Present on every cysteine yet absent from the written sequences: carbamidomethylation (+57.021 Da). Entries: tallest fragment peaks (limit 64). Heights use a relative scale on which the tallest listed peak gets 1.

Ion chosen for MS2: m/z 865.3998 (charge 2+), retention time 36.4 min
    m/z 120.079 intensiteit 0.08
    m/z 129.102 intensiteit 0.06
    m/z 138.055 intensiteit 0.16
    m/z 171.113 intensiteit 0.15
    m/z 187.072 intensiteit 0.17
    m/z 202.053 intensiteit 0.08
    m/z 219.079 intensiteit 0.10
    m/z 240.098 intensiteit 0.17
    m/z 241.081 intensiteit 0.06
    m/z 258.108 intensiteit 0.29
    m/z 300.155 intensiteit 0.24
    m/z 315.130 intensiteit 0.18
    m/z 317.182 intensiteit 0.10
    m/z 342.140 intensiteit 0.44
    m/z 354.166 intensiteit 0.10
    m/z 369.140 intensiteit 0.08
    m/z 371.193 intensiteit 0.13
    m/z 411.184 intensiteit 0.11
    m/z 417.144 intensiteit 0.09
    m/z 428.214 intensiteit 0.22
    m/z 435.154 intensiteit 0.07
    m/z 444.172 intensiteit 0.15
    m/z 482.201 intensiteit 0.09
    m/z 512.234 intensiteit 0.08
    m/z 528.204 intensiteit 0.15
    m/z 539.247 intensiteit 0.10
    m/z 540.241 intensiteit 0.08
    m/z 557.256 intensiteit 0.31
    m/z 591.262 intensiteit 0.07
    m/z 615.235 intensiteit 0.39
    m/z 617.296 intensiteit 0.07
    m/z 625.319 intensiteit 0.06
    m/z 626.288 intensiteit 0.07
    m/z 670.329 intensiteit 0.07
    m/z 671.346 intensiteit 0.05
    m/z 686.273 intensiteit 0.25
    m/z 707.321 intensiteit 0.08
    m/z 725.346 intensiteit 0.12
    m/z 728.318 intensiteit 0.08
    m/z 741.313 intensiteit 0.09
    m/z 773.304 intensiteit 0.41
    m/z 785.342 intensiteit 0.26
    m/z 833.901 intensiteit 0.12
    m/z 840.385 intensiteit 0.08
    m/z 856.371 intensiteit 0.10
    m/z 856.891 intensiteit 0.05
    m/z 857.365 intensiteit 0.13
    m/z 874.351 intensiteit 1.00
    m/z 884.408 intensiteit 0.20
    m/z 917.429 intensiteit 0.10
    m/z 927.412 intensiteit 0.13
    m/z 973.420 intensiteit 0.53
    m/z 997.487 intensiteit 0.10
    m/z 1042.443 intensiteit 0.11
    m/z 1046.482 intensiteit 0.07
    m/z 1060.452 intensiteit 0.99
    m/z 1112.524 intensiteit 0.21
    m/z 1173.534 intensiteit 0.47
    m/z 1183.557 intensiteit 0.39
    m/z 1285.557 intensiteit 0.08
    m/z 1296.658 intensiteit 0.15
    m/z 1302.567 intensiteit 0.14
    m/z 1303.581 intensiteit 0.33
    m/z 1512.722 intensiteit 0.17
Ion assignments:
- 342.140: y3
- 528.204: y5
- 615.235: y6
- 686.273: y7
- 773.304: y8
- 874.351: y9
- 973.420: y10
- 1060.452: y11
- 1173.534: y12
- 1302.567: y13
- 171.113: b2
- 300.155: b3
- 428.214: b4
- 557.256: b5
- 187.072: y2-H2O
- 1042.443: y11-H2O
- 411.184: b4-NH3
- 539.247: b5-H2O
- 240.098: internal EQ-H2O
- 258.108: internal EQ
- 315.130: internal GEQ
- 371.193: internal QEL
- 444.172: internal GEQE
Proposed sequence: LGEQELSVTSASGEHAD
Match confidence: 99%
Modified residues: none
Molecular formula: C70H112N20O31
Error: +2.8 ppm
Explained intensity: 60%
Bond coverage: 12 of 16
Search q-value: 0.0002
Source protein: RRM domain-containing protein (SMACR_00702, A0A8S8ZWS9)
Protein positions: 63-79
Protein's organism: Sordaria macrospora
Peptide ends: one end was not made by the enzyme

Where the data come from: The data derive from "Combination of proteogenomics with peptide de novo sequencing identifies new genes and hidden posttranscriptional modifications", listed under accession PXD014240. Sample organism: Sordaria macrospora. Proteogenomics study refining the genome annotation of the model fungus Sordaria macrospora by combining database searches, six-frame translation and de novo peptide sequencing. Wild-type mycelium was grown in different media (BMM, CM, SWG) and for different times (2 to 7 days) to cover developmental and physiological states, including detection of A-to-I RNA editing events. Sample details: strain: R19027 (wild type); genotype: wild type; genome: PRJNA391581; material: mycelium; time: 7 days; medium: BMM liquid medium; method: trypsin digestion, pH 8. Protease for the digest: trypsin.